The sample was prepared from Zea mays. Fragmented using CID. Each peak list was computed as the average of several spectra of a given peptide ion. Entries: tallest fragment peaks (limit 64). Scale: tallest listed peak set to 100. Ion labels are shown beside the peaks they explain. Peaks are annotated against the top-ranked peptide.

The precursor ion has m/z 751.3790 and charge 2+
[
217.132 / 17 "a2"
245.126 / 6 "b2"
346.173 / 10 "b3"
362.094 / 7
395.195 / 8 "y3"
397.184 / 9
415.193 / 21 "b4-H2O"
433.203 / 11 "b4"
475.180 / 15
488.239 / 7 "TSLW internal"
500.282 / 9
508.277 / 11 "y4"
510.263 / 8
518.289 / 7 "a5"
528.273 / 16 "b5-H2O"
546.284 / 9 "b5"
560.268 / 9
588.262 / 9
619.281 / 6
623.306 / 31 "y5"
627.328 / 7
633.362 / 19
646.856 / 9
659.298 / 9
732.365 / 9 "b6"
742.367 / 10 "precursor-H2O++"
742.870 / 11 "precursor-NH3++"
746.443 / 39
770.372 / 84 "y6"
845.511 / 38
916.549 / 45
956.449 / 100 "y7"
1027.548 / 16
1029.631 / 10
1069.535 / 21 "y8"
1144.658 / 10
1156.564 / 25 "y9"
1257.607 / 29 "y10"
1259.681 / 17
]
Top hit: MLTSLWFDLYGR - firm, 99%
Calculated mass: 1500.7435 Da
Backbone bonds with an ion: 8 of 11
Order not shown by the fragments: M1-L2, Y10-R12